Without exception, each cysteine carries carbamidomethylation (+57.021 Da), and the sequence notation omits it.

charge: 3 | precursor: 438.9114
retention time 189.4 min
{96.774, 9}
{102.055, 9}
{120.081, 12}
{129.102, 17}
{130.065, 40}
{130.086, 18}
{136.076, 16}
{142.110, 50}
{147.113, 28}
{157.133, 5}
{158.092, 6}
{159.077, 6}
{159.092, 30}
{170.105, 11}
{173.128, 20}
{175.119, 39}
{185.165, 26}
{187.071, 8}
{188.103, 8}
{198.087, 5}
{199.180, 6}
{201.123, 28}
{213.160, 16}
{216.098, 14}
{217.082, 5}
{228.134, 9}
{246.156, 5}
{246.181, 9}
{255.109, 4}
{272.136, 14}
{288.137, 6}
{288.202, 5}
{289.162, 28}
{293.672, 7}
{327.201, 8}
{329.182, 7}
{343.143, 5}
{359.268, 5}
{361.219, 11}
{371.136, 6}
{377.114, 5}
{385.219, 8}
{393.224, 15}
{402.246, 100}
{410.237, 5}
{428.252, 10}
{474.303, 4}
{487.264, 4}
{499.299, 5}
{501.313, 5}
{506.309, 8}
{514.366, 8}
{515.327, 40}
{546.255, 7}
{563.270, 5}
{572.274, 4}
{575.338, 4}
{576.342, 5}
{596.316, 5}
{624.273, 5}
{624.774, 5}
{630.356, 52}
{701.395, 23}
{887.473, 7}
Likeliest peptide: VLNTWADILNR [65%] or VINTWADIINR [30%]
Leucine and isoleucine cannot be told apart here.
Ion assignments (top candidate): 175.12 is y1, 289.16 is y2, 402.25 is y3, 515.33 is y4, 630.36 is y5, 701.40 is y6, 887.47 is y7, 213.16 is b2, 327.20 is b3, 428.25 is b4, 158.09 is y1-NH3, 272.14 is y2-NH3, 385.22 is y3-NH3, 410.24 is b4-H2O, 596.32 is b5-H2O, 185.17 is a2, 159.08 is int AD-CO, 187.07 is int AD, 188.10 is int NT-CO, 198.09 is int NT-H2O, 216.10 is int NT, 228.13 is int LN, 329.18 is int LNT, 159.09 is W immonium

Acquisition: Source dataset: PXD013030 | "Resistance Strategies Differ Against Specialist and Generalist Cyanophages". The sample: organism: Synechococcus; treatment: cyanophage infection. The protein sample was treated with trypsin for digestion. Mass spectrometer Q Exactive, fragmentation HCD.